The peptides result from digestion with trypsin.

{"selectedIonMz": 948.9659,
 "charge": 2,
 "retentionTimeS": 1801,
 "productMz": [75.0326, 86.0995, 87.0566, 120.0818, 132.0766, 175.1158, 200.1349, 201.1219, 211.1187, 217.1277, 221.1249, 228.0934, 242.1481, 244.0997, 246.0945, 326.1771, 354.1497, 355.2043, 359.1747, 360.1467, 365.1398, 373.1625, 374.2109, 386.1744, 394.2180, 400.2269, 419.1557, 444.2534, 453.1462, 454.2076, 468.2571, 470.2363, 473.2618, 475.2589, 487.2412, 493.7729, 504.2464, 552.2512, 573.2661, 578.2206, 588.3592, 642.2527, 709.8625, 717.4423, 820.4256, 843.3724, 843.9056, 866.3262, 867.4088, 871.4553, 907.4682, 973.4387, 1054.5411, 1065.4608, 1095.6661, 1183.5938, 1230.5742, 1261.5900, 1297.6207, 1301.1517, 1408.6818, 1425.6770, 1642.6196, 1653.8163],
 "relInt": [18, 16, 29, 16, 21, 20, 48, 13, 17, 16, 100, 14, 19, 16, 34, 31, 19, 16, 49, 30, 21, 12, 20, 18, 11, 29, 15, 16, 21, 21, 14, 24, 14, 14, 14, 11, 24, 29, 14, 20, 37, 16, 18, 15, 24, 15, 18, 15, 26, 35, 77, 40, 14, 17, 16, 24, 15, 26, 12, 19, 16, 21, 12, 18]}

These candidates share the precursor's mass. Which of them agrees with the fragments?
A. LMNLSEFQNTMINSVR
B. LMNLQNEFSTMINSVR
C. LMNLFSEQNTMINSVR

Answer B: LMNLQNEFSTMINSVR.

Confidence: 99%
Labelled peaks:
mz,ion
86.0995,a1
87.0566,imm(N)
120.0818,imm(F)
175.1158,y1
359.1747,b3
470.2363,internal NLQN
475.2589,y4
588.3592,y5
820.4256,y7
843.3724,b7
907.4682,y8
973.4387,b8-NH3
1054.5411,y9
1183.5938,y10
1297.6207,y11
1408.6818,y12-NH3
1425.6770,y12